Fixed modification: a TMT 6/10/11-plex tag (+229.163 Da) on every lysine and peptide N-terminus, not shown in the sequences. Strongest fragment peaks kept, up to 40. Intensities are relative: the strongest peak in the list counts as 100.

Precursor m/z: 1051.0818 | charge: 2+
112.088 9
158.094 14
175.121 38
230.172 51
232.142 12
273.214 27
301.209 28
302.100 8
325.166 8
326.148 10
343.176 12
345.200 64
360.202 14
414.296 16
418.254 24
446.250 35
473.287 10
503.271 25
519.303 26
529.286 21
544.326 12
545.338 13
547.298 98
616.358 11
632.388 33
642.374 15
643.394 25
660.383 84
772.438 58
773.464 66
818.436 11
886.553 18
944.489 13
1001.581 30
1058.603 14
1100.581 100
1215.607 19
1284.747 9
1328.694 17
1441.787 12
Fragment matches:
y1 +R 175.12
y2 +G 232.14
y3 +Q 360.20
y4 +I 473.29
y5 +A 544.33
y6 +V 643.39
y7 +E 772.44
y9 +GD 944.49
y11 +GV 1100.58
y12 +D 1215.61
y13 +I 1328.69
y14 +I 1441.79
b1 +D 345.20
b2 +T 446.25
b3 +T 547.30
b4 +I 660.38
b5 +I 773.46
b6 +I 886.55
b7 +D 1001.58
b8 +G 1058.60
y1-NH3 158.09
y3-NH3 343.18
b3-H2O 529.29
b4-H2O 642.37
a2 418.25
a3 519.30
a4 632.39
internal GDE 302.10
imm R-NH3 112.09
tag ion 230.17
Possible peptides:
1. DTTIIIDGVGDEVAIQGR - near certain, 99%
Modifications: only the fixed ones; Molecular formula: C87[13C]4H154N23[15N]O32; Matched intensity: 86%; Backbone bonds with an ion: 16 of 17; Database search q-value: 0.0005; Neutral mass: 2100.149 Da; Order taken from the database: G10-D11

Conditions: Proteolysis: trypsin. MS/MS fragmentation: HCD.